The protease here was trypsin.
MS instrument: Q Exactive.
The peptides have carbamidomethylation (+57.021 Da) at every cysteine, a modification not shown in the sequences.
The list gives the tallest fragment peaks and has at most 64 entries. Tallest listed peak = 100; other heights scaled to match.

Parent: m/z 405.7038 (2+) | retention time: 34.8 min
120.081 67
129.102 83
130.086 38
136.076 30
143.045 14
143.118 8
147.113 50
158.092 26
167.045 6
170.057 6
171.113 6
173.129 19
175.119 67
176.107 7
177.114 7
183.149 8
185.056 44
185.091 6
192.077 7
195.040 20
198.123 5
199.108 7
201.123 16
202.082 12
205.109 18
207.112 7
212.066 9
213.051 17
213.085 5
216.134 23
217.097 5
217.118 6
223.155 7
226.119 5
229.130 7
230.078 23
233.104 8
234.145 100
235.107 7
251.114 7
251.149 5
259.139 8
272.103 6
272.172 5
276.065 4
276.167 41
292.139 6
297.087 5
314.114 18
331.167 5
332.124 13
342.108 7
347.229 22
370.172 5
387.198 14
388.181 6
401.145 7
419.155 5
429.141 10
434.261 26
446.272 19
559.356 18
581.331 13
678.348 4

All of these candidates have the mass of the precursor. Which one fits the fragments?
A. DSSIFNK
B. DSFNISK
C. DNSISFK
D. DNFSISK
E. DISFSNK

Best fit: D

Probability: 0.99
What each peak is:
234.15 y2
129.10 y1-H2O
120.08 imm F
147.11 y1
130.09 y1-NH3
434.26 y4
230.08 b2
216.13 y2-H2O
347.23 y3
213.05 b2-NH3
581.33 y5
202.08 a2
212.07 b2-H2O
217.12 y2-NH3
678.35 y6-NH3